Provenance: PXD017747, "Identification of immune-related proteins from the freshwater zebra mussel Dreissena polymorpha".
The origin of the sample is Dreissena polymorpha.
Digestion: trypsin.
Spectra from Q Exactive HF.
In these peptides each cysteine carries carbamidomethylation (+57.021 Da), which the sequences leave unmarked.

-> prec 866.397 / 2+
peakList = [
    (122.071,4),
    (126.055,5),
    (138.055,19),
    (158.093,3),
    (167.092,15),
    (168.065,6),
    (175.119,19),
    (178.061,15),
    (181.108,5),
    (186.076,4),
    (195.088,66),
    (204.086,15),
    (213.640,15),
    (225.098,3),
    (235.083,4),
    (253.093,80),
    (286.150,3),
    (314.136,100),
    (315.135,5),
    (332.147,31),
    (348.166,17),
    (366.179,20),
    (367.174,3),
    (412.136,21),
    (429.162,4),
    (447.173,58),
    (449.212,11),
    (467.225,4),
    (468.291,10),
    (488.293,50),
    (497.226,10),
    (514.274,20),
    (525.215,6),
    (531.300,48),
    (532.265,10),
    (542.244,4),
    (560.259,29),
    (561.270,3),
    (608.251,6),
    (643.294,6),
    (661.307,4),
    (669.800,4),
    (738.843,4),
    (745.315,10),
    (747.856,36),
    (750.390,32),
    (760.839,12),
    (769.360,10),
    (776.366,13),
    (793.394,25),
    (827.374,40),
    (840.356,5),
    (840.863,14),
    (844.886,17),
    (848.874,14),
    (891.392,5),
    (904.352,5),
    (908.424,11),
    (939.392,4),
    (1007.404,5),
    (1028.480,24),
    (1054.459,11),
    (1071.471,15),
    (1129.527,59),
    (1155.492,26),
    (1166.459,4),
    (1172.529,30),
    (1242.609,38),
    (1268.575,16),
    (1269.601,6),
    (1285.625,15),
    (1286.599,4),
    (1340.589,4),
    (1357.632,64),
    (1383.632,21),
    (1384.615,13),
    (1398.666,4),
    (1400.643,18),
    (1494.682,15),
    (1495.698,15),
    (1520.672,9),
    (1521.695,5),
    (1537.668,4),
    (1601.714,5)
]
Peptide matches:
1) GHHDITYDFDGK(carb)QR | fairly high, 85%
Formula: C74H106N24O25
Monoisotopic mass: 1730.7761 Da
Matched intensity: 50%
Bonds covered: 9 of 13
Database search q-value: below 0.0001
Taxon: Dreissena polymorpha
Neutral mass: 1730.779 Da
Identified fragments: {"y1-NH3": 158.093, "a2": 167.092, "y1": 175.119, "b2": 195.088, "internal HD-CO": 225.098, "internal HD": 253.093, "y2-NH3": 286.150, "b3-H2O": 314.136, "b3": 332.147, "internal HDI": 366.179, "b4-H2O": 429.162, "b4": 447.173, "internal HDIT": 467.225, "y4-NH3": 514.274, "y4": 531.300, "a5": 532.265, "b5-H2O": 542.244, "b5": 560.259, "b6-H2O": 643.294, "b6": 661.307, "y12-NH3^2": 760.839, "y12^2": 769.360, "y6-NH3": 776.366, "y6": 793.394, "y7-NH3": 891.392, "y7": 908.424, "b8": 939.392, "y8-NH3": 1054.459, "y9": 1172.529, "y10-NH3": 1268.575, "y10": 1285.625, "y11-NH3": 1383.632, "y11": 1400.643, "y12-NH3": 1520.672}